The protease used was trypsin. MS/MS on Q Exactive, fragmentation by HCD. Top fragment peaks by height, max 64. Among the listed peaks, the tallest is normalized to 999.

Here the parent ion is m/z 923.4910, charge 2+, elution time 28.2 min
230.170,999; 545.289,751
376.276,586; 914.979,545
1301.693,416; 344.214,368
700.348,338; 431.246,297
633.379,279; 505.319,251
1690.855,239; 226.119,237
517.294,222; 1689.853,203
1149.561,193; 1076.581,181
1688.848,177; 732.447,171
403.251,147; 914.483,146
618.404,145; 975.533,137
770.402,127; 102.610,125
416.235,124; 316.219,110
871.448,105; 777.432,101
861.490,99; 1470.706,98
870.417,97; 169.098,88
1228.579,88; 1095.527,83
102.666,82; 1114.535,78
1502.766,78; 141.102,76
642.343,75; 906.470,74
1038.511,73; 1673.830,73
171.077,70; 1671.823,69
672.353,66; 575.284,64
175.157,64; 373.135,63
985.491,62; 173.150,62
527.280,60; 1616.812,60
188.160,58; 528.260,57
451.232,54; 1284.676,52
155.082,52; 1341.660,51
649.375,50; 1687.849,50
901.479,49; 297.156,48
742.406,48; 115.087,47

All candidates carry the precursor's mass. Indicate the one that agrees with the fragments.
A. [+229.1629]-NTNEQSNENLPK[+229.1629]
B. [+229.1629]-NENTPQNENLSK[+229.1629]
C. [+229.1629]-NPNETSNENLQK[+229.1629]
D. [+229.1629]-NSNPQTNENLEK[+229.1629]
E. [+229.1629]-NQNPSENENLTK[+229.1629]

Option D. Matching b and y ions: 4 for A, 4 for B, 4 for C, 20 for D and 6 for E.

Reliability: 99%
Identified fragments:
226.119: internal-PQ
230.170: cleaved tag
316.219: a1
344.214: b1
376.276: y1
403.251: a2
431.246: b2
505.319: y2
517.294: a3
527.280: b3-H2O
528.260: b3-NH3
545.289: b3
618.404: y3
642.343: b4
732.447: y4
742.406: a5
770.402: b5
861.490: y5
871.448: b6
914.483: prec-H2O++
914.979: prec-NH3++
975.533: y6
985.491: b7
1076.581: y7
1114.535: b8
1228.579: b9
1284.676: y9-NH3
1301.693: y9
1341.660: b10
1470.706: b11
1502.766: y11